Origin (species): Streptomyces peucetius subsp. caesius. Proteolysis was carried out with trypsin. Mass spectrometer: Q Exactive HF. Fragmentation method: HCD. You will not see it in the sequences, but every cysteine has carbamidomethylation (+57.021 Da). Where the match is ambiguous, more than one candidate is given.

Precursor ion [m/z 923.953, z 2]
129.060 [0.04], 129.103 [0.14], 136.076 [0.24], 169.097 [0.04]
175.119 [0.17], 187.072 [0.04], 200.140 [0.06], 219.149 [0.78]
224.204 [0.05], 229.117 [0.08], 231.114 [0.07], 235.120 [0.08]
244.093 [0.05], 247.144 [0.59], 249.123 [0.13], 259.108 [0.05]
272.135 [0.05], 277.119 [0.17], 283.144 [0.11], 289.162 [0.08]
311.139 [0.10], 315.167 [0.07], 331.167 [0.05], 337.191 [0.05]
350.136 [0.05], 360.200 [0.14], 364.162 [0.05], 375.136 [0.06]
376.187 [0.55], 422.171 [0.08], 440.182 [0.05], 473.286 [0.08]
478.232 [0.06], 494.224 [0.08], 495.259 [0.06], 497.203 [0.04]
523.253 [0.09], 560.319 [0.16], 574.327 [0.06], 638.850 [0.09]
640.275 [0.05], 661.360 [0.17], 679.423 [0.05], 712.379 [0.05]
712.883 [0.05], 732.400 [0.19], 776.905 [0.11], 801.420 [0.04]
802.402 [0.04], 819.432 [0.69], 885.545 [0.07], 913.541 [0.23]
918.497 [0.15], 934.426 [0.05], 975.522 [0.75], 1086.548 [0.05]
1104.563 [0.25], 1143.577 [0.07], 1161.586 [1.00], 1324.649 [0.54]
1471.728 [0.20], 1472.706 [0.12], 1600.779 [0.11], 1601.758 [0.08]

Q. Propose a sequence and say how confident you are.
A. FVEFYGEGVSATSLANR, probability 0.99

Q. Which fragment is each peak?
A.
| m/z | ion |
|---|---|
| 1161.586 | y12 |
| 219.149 | a2 |
| 975.522 | y10 |
| 819.432 | y8 |
| 247.144 | b2 |
| 376.187 | b3 |
| 1324.649 | y13 |
| 1104.563 | y11 |
| 136.076 | immonium Y |
| 1471.728 | y14 |
| 732.400 | y7 |
| 277.119 | int. EF |
| 661.360 | y6 |
| 175.119 | y1 |
| 560.319 | y5 |
| 918.497 | y9 |
| 360.200 | y3 |
| 249.123 | int. EF-CO |
| 283.144 | int. FY-CO |
| 311.139 | int. FY |
| 523.253 | b4 |
| 229.117 | int. VE |
| 422.171 | int. EFY-H2O |
| 473.286 | y4 |
| 289.162 | y2 |
| 1143.577 | y12-H2O |
| 315.167 | int. GVSA |
| 495.259 | a4 |
| 440.182 | int. EFY |
| 244.093 | int. GEG |
| 272.135 | y2-NH3 |
| 350.136 | int. YGE |
| 1086.548 | y11-H2O |
| 259.108 | int. EF-H2O |
| 187.072 | int. GE |
| 497.203 | int. EFYG |
| 801.420 | y8-H2O |
| 802.402 | y8-NH3 |

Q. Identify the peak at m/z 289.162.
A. That's y2 at m/z 289.162, in other words the last 2 residues (NR), charge 1+.

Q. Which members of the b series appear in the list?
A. b2, b3 and b4.

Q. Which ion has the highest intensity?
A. The ion at m/z 1161.586 is y12, corresponding to the last 12 residues (GEGVSATSLANR), charge 1+.